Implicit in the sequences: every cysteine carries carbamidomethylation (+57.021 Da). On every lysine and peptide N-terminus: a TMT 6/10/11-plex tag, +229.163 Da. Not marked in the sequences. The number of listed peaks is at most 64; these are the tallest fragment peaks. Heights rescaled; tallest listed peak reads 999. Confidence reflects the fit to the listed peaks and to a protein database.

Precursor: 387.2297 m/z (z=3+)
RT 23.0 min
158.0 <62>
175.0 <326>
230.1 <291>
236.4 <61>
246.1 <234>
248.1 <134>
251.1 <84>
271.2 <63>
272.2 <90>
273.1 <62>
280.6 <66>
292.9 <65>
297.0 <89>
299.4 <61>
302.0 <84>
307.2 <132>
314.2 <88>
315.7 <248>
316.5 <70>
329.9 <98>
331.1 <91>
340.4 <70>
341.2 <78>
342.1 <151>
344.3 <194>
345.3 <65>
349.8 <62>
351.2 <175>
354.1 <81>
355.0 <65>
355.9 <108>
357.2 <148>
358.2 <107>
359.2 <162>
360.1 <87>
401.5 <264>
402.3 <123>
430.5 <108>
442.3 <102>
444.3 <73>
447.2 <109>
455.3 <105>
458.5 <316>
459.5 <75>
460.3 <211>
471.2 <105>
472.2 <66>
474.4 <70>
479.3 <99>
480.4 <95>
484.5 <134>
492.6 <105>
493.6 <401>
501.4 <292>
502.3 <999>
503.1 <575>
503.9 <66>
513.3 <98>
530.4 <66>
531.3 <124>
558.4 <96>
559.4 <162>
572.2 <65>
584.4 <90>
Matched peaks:
175.0,y(1) +R
530.4,y(4) +AQR
401.5,y(7)++ +TVA
359.2,b(1) +E
460.3,b(2) +T
559.4,b(3) +V
315.7,b(4)++ +A
493.6,b(7)++ +AQR
531.3,a(3)
351.2,b(5)++ or y(6)++
442.3,y(3)-NH3 or b(2)-H2O
Suggested sequence: ETVAAQRR (99%)
Chemical formula: C45[13C]4H87N16[15N]O15
Monoisotopic mass: 1158.6672 Da
Explained intensity: 24%
Bonds covered: 5 of 7
From protein: phosphoenolpyruvate carboxylase (PCAL00307_LOCUS21760, A0A7S4A8A7)
Neutral mass: 1158.667 Da
Order not shown by the fragments: A5-R7

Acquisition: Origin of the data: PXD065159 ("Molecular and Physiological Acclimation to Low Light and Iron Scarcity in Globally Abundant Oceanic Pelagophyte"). Source species: Pelagomonas calceolata. The sample: strain: CCMP1756; material: cells; medium: Aquil synthetic seawater; mixed conditions: iron replete, deplete and resupply at high and low light, day and night, plus pooled reference; fraction: 10. The peptides result from digestion with trypsin. Instrument: LTQ Orbitrap Velos (fragmentation by CID). Fragment m/z values are accurate only to about 0.5.